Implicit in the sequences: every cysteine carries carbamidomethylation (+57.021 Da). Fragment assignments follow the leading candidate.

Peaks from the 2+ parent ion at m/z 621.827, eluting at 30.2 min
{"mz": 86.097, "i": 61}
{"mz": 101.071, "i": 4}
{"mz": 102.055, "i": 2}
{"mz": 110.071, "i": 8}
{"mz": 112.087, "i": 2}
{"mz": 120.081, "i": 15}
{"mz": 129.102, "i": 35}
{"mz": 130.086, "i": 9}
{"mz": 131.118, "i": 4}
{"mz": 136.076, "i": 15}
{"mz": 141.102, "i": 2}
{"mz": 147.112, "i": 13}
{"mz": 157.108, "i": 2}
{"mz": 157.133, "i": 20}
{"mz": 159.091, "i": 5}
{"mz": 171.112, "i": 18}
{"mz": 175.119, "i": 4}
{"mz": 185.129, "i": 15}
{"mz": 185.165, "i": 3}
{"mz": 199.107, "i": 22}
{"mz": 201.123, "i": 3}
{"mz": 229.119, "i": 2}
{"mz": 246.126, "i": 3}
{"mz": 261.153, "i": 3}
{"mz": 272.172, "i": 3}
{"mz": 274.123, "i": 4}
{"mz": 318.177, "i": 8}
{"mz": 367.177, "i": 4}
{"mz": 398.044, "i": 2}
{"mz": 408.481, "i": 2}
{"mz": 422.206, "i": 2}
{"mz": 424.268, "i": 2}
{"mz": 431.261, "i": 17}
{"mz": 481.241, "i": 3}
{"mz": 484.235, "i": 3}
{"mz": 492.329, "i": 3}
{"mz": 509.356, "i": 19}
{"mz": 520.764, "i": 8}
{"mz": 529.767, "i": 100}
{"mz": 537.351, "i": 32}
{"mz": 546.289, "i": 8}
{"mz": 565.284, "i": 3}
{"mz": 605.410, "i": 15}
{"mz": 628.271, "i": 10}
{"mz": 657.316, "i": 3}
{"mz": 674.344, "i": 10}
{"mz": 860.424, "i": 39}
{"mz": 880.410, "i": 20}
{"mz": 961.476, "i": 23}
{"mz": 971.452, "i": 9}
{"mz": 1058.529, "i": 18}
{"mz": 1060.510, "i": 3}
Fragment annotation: 147.112: y1 | 261.153: y2 | 318.177: y3 | 431.261: y4 | 546.289: y5 | 674.344: y6 | 860.424: y7 | 961.476: y8 | 481.241: y8^2+ | 1058.529: y9 | 529.767: y9^2+ | 565.284: y10^2+ | 185.129: b2 | 129.102: y1-18 | 130.086: y1-17 | 657.316: y6-17 | 422.206: y7-17^2+ | 520.764: y9-18^2+ | 157.133: a2 | 171.112: int(LG) | 199.107: int(PT) | 201.123: int(DL-28) | 229.119: int(DL) | 628.271: int(PTWQD) | 86.097: imm L/I | 101.071: imm Q | 159.091: imm W
Candidate peptides:
1. LAPTWQDLGNK - 99%
Chemical formula: C56H87N15O17; Theoretical neutral mass: 1241.6404 Da; Cleavages seen: 10 of 10

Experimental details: Comparative proteomics of salivary glands from two phytophagous stink bugs, the invasive brown marmorated stink bug and the native southern green stink bug, to characterise salivary proteins potentially involved in plant-insect interactions. Salivary glands were dissected from mature females of each species and analysed by LC-MS/MS. Recorded for this sample: material: salivary glands (mature females); extract: soluble protein, trypsin digest. The protease used was trypsin. The experiment used Q Exactive Plus as its mass spectrometer.